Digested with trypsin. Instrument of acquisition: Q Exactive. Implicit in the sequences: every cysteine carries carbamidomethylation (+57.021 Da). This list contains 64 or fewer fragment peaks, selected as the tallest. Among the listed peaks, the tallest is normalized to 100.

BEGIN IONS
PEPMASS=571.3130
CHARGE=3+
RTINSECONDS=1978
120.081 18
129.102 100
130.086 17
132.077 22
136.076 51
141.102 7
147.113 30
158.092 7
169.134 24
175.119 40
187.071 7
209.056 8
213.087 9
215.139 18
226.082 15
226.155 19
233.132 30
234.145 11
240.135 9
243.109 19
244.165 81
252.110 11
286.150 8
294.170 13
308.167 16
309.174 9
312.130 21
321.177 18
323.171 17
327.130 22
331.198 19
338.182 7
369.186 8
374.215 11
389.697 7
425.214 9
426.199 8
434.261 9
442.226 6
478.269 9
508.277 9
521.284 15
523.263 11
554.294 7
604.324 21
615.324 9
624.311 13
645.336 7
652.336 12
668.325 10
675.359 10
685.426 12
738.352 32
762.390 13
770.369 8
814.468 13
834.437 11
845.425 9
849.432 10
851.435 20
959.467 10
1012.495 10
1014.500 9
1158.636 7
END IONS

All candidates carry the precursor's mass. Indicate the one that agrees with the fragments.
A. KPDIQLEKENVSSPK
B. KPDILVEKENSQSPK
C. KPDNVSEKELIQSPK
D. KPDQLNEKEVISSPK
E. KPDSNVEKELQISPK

Candidate C, KPDNVSEKELIQSPK.

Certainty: 99%
Peak identities: 147.113 is y1, 244.165 is y2, 331.198 is y3, 685.426 is y6, 814.468 is y7, 1158.636 is y10, 226.155 is b2, 554.294 is b5, 770.369 is b7, 129.102 is y1-18, 130.086 is y1-17, 442.226 is y4-17, 323.171 is b3-18, 327.130 is internal PDN, 426.199 is internal PDNV